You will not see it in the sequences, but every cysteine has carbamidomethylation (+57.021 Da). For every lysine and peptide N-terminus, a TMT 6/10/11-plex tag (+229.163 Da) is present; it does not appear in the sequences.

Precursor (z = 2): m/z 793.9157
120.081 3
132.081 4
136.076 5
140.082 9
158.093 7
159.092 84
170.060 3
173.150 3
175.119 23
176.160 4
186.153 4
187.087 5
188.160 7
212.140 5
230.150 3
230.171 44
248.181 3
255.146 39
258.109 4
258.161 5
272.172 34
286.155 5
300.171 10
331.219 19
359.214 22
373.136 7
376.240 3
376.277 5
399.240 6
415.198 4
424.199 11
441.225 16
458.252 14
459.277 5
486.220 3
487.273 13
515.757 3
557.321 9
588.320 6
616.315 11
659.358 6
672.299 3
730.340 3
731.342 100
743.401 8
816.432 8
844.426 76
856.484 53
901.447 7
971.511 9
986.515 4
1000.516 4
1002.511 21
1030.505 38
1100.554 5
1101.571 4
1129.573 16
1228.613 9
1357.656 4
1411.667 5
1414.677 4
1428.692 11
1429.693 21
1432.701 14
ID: EQEDLWVWPR [confident]
Mods: only the fixed ones | Calculated monoisotopic mass: 1585.8092 Da | Precursor error: +4.8 ppm | Backbone bonds with an ion: 9 of 9 | Source protein: Brevican core protein (Bcan, Q61361) | Protein positions: 465-474 | Organism: Mus musculus
Ions assigned: 158.093 is y1-NH3; 159.092 is imm W; 175.119 is y1; 230.171 is cleaved tag; 255.146 is y2-NH3; 258.109 is internal QE; 258.161 is internal WV-CO; 272.172 is y2; 286.155 is internal WV; 300.171 is internal LW; 331.219 is a1; 359.214 is b1; 373.136 is internal QED; 399.240 is internal LWV; 415.198 is internal DLW; 441.225 is y3-NH3; 458.252 is y3; 459.277 is a2; 486.220 is internal QEDL; 487.273 is b2; 557.321 is y4; 588.320 is a3; 616.315 is b3; 731.342 is b4; 743.401 is y5; 816.432 is a5; 844.426 is b5; 856.484 is y6; 971.511 is y7; 1002.511 is a6; 1030.505 is b6; 1100.554 is y8; 1129.573 is b7; 1228.613 is y9

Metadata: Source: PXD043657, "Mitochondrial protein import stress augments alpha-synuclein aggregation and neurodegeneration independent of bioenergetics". Sample organism: Mus musculus. The sample: material: spinal cord, Triton X-100 insoluble fraction; extract: 0.5% Triton X-100 insoluble fraction. Protease used: trypsin. MS instrument: Orbitrap Fusion Lumos.